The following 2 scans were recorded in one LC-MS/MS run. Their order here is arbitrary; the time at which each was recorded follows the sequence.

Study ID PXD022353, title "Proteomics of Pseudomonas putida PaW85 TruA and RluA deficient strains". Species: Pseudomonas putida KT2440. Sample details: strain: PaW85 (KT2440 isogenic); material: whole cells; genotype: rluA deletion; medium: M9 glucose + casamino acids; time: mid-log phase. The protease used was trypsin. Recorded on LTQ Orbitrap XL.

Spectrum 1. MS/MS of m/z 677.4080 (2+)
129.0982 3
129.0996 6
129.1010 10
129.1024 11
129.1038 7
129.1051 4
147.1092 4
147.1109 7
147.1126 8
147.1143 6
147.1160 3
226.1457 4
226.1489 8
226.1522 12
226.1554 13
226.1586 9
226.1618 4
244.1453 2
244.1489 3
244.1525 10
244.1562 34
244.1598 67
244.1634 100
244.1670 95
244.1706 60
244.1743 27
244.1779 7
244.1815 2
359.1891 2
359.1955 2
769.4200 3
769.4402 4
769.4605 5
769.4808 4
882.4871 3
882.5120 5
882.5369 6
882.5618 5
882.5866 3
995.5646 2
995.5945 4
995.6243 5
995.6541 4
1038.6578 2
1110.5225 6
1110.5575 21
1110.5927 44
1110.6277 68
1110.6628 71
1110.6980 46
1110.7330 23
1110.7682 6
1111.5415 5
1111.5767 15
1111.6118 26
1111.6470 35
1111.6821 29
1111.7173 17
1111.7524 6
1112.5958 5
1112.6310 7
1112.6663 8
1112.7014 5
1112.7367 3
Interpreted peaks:
m/z 147.11: y1 +K
m/z 244.17: y2 +P
m/z 359.20: y3 +D
m/z 769.48: y7
m/z 882.56: y8 +I
m/z 769.46: b7
m/z 882.54: b8 +I
m/z 995.62: b9 +L
m/z 1110.66: b10 +D
m/z 129.10: y1-H2O
m/z 226.16: y2-H2O
Leading candidate: SLRDIIAILDPK (99%)
Elution time: 223.3 minutes

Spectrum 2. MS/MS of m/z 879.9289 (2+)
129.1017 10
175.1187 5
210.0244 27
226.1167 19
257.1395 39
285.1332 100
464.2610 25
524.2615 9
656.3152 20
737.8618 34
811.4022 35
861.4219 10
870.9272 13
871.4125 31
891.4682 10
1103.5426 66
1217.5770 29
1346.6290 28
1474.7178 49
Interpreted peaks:
m/z 175.12: y1 +R
m/z 464.26: y4 +AFA
m/z 891.47: y8
m/z 1103.54: y10 +PD
m/z 1217.58: y11 +N
m/z 1346.63: y12 +E
m/z 1474.72: y13 +K
m/z 737.86: y13^2
m/z 811.40: y14^2 +F
m/z 285.13: b2 +HF
m/z 656.32: b5 +KEN
m/z 524.26: b4-H2O
m/z 257.14: a2
m/z 870.93: precursor-H2O^2
m/z 871.41: precursor-NH3^2
Leading candidate: HFKENPDQLADAFAR (99%)
Elution time: 117.7 minutes